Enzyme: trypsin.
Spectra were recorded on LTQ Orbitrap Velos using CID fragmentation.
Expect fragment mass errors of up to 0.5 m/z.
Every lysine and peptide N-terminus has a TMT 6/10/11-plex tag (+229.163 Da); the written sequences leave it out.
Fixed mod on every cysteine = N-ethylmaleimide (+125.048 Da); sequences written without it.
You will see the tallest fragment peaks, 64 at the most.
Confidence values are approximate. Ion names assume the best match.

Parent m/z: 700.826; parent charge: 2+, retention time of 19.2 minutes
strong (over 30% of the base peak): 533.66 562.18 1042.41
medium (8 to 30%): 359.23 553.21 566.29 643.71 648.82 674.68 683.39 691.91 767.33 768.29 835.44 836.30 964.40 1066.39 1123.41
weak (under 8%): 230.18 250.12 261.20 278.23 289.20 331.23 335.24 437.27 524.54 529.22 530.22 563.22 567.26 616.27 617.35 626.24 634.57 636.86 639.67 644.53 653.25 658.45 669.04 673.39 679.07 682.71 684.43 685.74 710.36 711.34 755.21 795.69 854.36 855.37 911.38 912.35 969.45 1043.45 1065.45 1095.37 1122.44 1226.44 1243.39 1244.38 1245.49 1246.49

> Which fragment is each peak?
437.27 -> y3 +MMR, 566.29 -> y4 +E, 1042.41 -> y8, 359.23 -> b1 +E, 835.44 -> b5, 964.40 -> b6 +E, 1095.37 -> b7 +M, 1226.44 -> b8 +M, 289.20 -> y2-NH3, 331.23 -> a1, 691.91 -> prec-H2O^2, 1043.45 -> y8 13C

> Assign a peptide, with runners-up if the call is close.
EPYSEEMMR
Confidence: very strong, 98%

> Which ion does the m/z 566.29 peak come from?
The signal at m/z 566.29 corresponds to y4, namely the last 4 residues (EMMR), charge 1+.

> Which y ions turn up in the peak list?
y3, y4 and y8.

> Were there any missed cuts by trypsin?
There are none.